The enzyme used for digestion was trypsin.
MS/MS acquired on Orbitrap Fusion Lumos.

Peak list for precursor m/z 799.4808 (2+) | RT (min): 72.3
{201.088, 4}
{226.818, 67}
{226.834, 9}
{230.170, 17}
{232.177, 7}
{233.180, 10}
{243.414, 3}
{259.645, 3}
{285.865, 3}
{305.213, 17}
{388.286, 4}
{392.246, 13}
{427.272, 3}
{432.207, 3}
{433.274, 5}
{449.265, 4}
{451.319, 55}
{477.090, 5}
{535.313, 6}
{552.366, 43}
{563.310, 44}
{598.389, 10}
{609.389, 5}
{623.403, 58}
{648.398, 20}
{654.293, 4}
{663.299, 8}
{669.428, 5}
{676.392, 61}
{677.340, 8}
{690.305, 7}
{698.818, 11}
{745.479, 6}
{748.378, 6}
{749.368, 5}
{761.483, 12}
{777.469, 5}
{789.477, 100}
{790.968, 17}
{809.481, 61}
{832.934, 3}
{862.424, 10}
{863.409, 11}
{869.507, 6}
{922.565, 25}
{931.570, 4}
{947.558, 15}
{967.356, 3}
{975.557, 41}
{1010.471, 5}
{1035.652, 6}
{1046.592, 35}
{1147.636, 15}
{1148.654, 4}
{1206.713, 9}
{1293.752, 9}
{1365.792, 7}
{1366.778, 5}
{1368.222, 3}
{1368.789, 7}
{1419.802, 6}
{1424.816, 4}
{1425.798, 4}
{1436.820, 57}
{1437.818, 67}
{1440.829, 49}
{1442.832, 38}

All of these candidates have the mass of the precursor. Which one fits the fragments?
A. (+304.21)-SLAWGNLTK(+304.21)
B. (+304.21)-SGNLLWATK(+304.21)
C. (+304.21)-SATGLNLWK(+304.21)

The answer is B. Tally of matched b and y ions: 6 for A, 15 for B and 4 for C.

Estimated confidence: very high, 99%
Identified fragments: tag ion at 305.213, b1 at 392.246, b2 at 449.265, y1 at 451.319, a3 at 535.313, y2 at 552.366, b3 at 563.310, y3 at 623.403, a4 at 648.398, b4 at 676.392, a5 at 761.483, b5 at 789.477, precursor-NH3^2 at 790.968, y4 at 809.481, y5 at 922.565, a6 at 947.558, b6 at 975.557, y6 at 1035.652, b7 at 1046.592, b8 at 1147.636, y8 at 1206.713